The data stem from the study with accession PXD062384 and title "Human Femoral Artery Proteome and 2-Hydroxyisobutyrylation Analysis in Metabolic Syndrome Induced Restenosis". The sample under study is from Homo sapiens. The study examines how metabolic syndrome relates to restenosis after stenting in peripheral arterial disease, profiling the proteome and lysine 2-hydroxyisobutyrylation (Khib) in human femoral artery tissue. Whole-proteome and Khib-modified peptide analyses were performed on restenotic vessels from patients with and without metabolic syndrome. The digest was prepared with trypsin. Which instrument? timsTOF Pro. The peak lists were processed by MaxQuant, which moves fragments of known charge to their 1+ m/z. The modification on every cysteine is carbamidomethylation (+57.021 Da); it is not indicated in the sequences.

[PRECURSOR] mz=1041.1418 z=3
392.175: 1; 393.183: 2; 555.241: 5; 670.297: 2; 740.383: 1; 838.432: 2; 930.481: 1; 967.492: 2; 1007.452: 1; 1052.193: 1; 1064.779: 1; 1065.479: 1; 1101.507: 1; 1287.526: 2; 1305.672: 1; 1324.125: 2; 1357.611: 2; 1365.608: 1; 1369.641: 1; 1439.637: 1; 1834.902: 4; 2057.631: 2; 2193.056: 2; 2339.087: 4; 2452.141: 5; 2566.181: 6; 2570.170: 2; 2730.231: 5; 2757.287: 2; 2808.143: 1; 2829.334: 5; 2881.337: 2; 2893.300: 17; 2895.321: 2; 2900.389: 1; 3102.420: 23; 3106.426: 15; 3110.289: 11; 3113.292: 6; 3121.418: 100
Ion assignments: 930.481: y8 | 1834.902: y16 | 967.492: y17²⁺ | 2339.087: y20 | 2730.231: y23 | 1365.608: y23²⁺ | 2893.300: y24 | 392.175: b3 | 555.241: b4 | 1287.526: b10 | 3121.418: p
Candidates, best first:
* DIYYNNM[Oxidation]EEVCGGEKPYLSPDILEEK (fairly high)
PTMs: oxidation on M7
Chemical formula: C136H205N31O49S2
Monoisotopic mass: 3120.3944 Da
Precursor mass error: +2.9 ppm
Explained intensity: 58%
Backbone bonds with an ion: 7 of 25
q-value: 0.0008
Protein match: Atlastin-3 (ATL3, Q6DD88)
Location: 361-386
Protein's organism: Homo sapiens
Precursor neutral mass: 3120.404 Da
Order not fixed by the main ion series: D1-I2, M7-E9, C11-L18, S19-K26